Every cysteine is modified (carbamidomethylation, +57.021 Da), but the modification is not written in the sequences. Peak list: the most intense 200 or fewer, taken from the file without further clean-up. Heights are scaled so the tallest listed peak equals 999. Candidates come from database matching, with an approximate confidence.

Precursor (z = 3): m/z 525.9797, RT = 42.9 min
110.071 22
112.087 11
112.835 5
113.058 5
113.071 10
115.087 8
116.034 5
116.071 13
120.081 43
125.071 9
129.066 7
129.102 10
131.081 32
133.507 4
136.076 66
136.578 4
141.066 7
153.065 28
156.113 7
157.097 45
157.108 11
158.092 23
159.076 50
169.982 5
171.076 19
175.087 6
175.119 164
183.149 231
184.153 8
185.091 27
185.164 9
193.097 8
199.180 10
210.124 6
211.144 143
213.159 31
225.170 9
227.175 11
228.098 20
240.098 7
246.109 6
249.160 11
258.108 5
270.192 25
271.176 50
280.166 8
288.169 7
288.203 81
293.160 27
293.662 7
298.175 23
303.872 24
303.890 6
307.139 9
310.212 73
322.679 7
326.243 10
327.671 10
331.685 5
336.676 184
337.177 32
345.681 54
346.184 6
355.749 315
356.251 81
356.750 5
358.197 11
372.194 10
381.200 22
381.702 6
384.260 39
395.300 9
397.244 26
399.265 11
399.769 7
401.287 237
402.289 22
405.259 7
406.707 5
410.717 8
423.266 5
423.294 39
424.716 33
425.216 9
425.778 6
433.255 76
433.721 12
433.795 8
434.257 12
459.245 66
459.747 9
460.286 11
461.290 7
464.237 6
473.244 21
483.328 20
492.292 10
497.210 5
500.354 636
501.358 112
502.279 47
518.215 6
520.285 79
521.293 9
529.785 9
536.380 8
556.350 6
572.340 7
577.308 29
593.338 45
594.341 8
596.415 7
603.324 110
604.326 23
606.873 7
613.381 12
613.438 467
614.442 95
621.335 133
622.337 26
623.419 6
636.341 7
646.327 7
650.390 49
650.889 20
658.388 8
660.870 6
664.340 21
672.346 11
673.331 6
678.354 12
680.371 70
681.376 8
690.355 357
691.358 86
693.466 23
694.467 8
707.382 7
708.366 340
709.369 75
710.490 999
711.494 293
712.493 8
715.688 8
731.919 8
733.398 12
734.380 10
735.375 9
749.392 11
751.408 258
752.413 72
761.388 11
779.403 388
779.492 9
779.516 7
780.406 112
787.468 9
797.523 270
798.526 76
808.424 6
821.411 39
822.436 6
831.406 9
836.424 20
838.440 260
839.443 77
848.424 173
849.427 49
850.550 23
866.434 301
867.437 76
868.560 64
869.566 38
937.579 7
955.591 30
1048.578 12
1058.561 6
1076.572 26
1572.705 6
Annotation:
* 175.119 = y1 +R
* 288.203 = y2 +L
* 401.287 = y3 +L
* 500.354 = y4 +V
* 613.438 = y5 +L
* 710.490 = y6 +P
* 355.749 = y6++
* 797.523 = y7 +S
* 399.265 = y7++
* 868.560 = y8 +A
* 955.591 = y9 +S
* 572.340 = y11++ +ST
* 270.192 = b2 +RL
* 433.255 = b3 +Y
* 520.285 = b4 +S
* 621.335 = b5 +T
* 708.366 = b6 +S
* 779.403 = b7 +A
* 866.434 = b8 +S
* 433.721 = b8++
* 1076.572 = b10 +PL
* 157.108 = y1-H2O
* 158.092 = y1-NH3
* 271.176 = y2-NH3
* 384.260 = y3-NH3
* 483.328 = y4-NH3
* 596.415 = y5-NH3
* 693.466 = y6-NH3
* 779.516 = y7-H2O
* 850.550 = y8-H2O
* 425.778 = y8-H2O++
* 937.579 = y9-H2O
* 502.279 = b4-H2O
* 603.324 = b5-H2O
* 690.355 = b6-H2O
* 345.681 = b6-H2O++
* 761.388 = b7-H2O
* 381.200 = b7-H2O++
* 848.424 = b8-H2O
* 424.716 = b8-H2O++
* 473.244 = b9-H2O++
* 1058.561 = b10-H2O
* 529.785 = b10-H2O++
* 405.259 = a3
* 492.292 = a4
* 593.338 = a5
* 680.371 = a6
* 751.408 = a7
* 838.440 = a8
* 1048.578 = a10
* 131.081 = int. SA-CO
* 141.066 = int. SA-H2O
* 157.097 = int. SP-CO
* 159.076 = int. SA
* 183.149 = int. PL-CO
* 185.091 = int. SP
* 185.164 = int. LV-CO
* 199.180 = int. LL-CO
* 211.144 = int. PL
* 213.159 = int. LV
* 227.175 = int. LL
* 228.098 = int. SAS-H2O
* 246.109 = int. SAS
* 280.166 = int. SPL-H2O
* 298.175 = int. SPL
* 310.212 = int. PLV
* 326.243 = int. LVL
* 397.244 = int. SPLV
* 423.294 = int. PLVL
* 536.380 = int. PLVLL
* 112.087 = R-NH3 immonium
* 136.076 = Y immonium
* 184.153 = int. PL-CO M+1
* 346.184 = b6-H2O++ M+1
* 356.251 = y6++ M+1
* 356.750 = y6++ M+2
* 381.702 = b7-H2O++ M+1
* 399.769 = y7++ M+1
* 402.289 = y3 M+1
* 425.216 = b8-H2O++ M+1
* 434.257 = b3 M+1
* 501.358 = y4 M+1
* 521.293 = b4 M+1
* 594.341 = a5 M+1
* 604.326 = b5-H2O M+1
* 614.442 = y5 M+1
* 622.337 = b5 M+1
* 681.376 = a6 M+1
* 691.358 = b6-H2O M+1
* 694.467 = y6-NH3 M+1
* 709.369 = b6 M+1
* 711.494 = y6 M+1
* 712.493 = y6 M+2
* 752.413 = a7 M+1
* 780.406 = b7 M+1
* 798.526 = y7 M+1
* 839.443 = a8 M+1
* 849.427 = b8-H2O M+1
* 867.437 = b8 M+1
* 869.566 = y8 M+1
Top candidate: RLYSTSASPLVLLR, 99%
Modifications: none
Calculated mass: 1574.9144 Da
Mass error: +1.8 ppm
Matched intensity: 89%
Cleavages seen: 12 of 13
Protein match: Ubiquinone biosynthesis monooxygenase COQ6, mitochondrial (COQ6, Q9Y2Z9)
Protein positions: 432-445

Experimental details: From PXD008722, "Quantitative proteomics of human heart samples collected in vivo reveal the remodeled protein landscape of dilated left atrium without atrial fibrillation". The sample is from Homo sapiens. Deep label-free proteomics of cardiac biopsies taken during mitral valve surgery from patients with mitral valve regurgitation and dilated left atrium but no atrial fibrillation, comparing right atrium, left atrium and left ventricle. These runs cover only right atrial biopsies from three individuals, each pre-fractionated into 12 high-pH fractions. Conditions of this sample: material: right atrium biopsy; clinical group: mitral valve regurgitation; fraction: 6. Digestion protease: trypsin. Instrument: Q Exactive; fragmentation: HCD.